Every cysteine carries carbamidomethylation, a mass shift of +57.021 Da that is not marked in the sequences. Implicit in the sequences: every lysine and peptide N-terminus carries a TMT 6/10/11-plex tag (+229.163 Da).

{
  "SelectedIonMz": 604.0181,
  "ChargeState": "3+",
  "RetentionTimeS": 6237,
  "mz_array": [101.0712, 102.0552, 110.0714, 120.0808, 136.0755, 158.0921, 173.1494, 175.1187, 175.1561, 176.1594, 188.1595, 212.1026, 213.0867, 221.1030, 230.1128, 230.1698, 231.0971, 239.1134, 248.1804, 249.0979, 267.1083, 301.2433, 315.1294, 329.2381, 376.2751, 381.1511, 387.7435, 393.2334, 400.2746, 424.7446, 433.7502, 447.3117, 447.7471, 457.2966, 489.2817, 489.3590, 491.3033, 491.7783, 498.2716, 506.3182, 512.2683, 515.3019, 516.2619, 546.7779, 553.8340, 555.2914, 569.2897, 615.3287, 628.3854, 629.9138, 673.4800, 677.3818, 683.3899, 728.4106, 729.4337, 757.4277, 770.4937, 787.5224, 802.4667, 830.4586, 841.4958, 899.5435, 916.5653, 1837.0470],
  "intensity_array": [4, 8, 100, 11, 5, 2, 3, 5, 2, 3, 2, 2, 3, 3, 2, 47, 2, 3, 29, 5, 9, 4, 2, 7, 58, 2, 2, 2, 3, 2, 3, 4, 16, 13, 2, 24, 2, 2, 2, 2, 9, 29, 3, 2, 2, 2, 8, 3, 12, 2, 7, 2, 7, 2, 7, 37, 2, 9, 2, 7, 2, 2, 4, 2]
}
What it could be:
1. VADLEHENALLK (prob. 0.99)
Chemical formula: C75[13C]8H138N18[15N]2O24
Calculated mass: 1809.0402 Da
Mass error: -4.3 ppm
Cleavages seen: 10 of 11
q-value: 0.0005
Source protein: Unconventional myosin-Vb (Myo5b, P21271)
Residues: 1018-1029
Species: Mus musculus
Observed mass: 1809.032 Da
Residues the ladder does not order: A9-L10
Fragment ions: 376.2751 is y1, 489.3590 is y2, 673.4800 is y4, 787.5224 is y5, 916.5653 is y6, 329.2381 is b1, 400.2746 is b2, 515.3019 is b3, 628.3854 is b4, 757.4277 is b5, 447.7471 is b6²⁺, 512.2683 is b7²⁺, 569.2897 is b8²⁺, 770.4937 is y5-NH3, 899.5435 is y6-NH3, 301.2433 is a1, 729.4337 is a5, 239.1134 is internal EH-CO, 249.0979 is internal EH-H2O, 267.1083 is internal EH, 315.1294 is internal ENA, 381.1511 is internal HEN, 102.0552 is imm(E), 110.0714 is imm(H), 230.1698 is cleaved tag

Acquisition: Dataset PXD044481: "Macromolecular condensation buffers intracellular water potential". Sampled organism(s): Mus musculus. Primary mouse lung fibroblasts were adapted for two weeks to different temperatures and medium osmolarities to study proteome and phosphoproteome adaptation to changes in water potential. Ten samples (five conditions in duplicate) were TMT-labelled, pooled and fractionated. Sample details: material: primary lung fibroblasts; tmt channels: control, hypoosmotic, hyperosmotic, low temperature, high temperature (duplicates) mixed in one run. For digestion, trypsin was used. MS/MS on Q Exactive, fragmentation by HCD.